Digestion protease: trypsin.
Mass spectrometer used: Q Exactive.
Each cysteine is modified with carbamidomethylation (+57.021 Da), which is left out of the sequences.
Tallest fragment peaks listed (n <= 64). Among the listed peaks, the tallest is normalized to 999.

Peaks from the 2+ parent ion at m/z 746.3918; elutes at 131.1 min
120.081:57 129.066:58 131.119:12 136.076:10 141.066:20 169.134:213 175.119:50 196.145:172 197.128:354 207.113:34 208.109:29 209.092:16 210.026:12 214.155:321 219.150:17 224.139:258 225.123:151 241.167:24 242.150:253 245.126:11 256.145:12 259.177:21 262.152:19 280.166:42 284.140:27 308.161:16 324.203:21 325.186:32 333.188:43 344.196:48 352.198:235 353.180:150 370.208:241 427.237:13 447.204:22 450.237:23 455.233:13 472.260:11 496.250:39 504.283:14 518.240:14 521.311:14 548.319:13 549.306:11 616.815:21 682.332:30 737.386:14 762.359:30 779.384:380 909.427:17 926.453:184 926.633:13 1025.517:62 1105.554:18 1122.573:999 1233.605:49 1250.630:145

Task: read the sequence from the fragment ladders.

For precursor m/z 746.3918 and charge 2+: neutral mass 1490.769 Da.

y fragments, read from the C-terminus, starting with one water and one proton (19.018):
y1 175.119: +156.101 = R
y2 262.152: +87.033 = S
y3 333.188: +71.036 = A
y4 496.250: +163.062 = Y
y5 682.332: +186.082 = W
y6 779.384: +97.052 = P
y7 926.453: +147.069 = F
y8 1025.517: +99.064 = V
y9 1122.573: +97.056 = P
y10 1250.630: +128.057 = Q
Delta mass, final y ion to intact peptide (MH+): 241.15 = maybe L/I + Q; order not shown

The b series is read from the N-terminus and starts from a proton (1.007):
b2 242.150: +241.143 = maybe L/I + Q; order not shown
b3 370.208: +128.058 = Q

Together the steps give [gap 241.143]QPVFPWYASR, with each open stretch written as its mass.

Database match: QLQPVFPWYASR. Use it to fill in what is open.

QL weighs 241.143, for the gap of 241.143.
The peptide's calculated mass is 1490.767 Da.

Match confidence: 99%
Peaks accounted for: 1122.573 [y9]; 779.384 [y6]; 197.128 [PV internal]; 214.155 [a2]; 224.139 [b2-H2O]; 242.150 [b2]; 370.208 [b3]; 352.198 [b3-H2O]; 169.134 [PV-CO internal]; 926.453 [y7]; 225.123 [b2-NH3]; 353.180 [b3-NH3]; 1250.630 [y10]; 1025.517 [y8]; 120.081 [immonium F]; 175.119 [y1]; 1233.605 [y10-NH3]; 344.196 [PVF internal]; 333.188 [y3]; 496.250 [y4]; 325.186 [QPV internal]; 762.359 [y6-NH3]; 682.332 [y5]; 284.140 [PW internal]; 450.237 [b4-NH3]; 447.204 [PWY internal]; 616.815 [y10-H2O++]; 262.152 [y2]; 1105.554 [y9-NH3]; 909.427 [y7-NH3]; 518.240 [PWYA internal]; 737.386 [prec-H2O++]; 548.319 [b5-H2O]; 256.145 [PW-CO internal]; 245.126 [y2-NH3]; 549.306 [b5-NH3]; 136.076 [immonium Y]